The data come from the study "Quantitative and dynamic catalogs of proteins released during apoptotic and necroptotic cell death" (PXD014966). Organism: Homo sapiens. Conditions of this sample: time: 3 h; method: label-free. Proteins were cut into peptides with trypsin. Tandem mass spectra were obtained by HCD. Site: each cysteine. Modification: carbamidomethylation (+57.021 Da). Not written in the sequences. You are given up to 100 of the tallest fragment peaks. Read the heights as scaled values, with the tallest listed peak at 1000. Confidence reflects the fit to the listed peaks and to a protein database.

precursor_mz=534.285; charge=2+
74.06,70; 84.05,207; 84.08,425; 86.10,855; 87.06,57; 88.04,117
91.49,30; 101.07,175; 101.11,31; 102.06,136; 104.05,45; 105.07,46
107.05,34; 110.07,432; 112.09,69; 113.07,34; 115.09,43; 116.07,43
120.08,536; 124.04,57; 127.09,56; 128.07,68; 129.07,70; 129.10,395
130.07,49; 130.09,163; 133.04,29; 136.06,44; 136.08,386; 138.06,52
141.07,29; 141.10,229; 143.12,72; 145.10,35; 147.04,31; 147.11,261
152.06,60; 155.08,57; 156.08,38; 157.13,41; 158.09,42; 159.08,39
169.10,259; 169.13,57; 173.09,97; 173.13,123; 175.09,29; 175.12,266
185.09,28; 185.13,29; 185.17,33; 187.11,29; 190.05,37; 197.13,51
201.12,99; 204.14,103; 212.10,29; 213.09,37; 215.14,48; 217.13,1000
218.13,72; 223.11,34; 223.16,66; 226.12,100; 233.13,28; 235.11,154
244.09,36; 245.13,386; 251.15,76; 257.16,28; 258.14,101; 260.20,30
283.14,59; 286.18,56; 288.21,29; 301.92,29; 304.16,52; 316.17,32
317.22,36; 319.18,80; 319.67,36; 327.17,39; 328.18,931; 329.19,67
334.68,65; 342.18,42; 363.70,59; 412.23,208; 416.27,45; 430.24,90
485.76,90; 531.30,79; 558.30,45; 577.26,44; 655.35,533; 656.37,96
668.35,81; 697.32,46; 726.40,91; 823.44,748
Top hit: PFPAPQTPGR - 99%
Modified residues: none
Molecular formula: C49H74N14O13
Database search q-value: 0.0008
Organism: Homo sapiens
Neutral mass: 1066.555 Da
Peaks accounted for: 74.06 [Imm-T], 84.05 [Imm-Q-NH3], 101.07 [Imm-Q], 112.09 [Imm-R-NH3], 120.08 [Imm-F], 127.09 [internal PG-CO], 141.10 [internal PA-CO], 155.08 [internal PG], 158.09 [y1-NH3+], 169.10 [internal PA], 175.12 [y1+], 217.13 [a2+], 226.12 [internal PQ], 245.13 [b2+], 316.17 [internal FPA], 319.18 [y6-H2O++], 319.67 [y6-NH3++], 327.17 [internal PQT], 328.18 [y6++], 329.19 [y3+], 342.18 [b3+], 363.70 [y7++], 412.23 [y8++], 430.24 [y4+], 485.76 [y9++], 558.30 [y5+], 655.35 [y6+], 726.40 [y7+], 823.44 [y8+]